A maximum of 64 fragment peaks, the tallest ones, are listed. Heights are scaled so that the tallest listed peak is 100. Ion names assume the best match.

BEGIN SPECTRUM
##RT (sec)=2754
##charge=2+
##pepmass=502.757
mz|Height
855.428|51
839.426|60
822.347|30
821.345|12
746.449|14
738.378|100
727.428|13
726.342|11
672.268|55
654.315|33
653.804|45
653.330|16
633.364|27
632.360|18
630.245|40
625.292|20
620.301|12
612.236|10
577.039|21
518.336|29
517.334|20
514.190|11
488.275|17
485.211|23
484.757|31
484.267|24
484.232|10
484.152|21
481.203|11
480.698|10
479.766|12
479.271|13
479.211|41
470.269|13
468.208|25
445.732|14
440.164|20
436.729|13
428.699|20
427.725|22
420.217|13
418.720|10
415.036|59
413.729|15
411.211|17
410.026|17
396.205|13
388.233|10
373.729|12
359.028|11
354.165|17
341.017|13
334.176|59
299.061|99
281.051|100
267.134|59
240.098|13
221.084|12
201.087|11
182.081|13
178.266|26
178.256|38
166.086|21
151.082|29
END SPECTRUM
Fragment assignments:
ion	m/z
y1	166.09
y2	267.13
b3	334.18
b6	625.29
y6-H2O	653.33
b7	738.38
b8	839.43
Best hit: SVFSGFLTF
Assignment confidence: 75%
Alternatives: nothing close

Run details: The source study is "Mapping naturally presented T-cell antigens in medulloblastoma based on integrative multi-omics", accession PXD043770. This one is from Homo sapiens. Recorded for this sample: material: brain tumor tissue; clinical group: medulloblastoma; extract: HLA class I immunoprecipitation (W6/32). The peptides were not produced by a protease digestion step. MS instrument: Orbitrap Fusion Lumos | fragmentation: CID.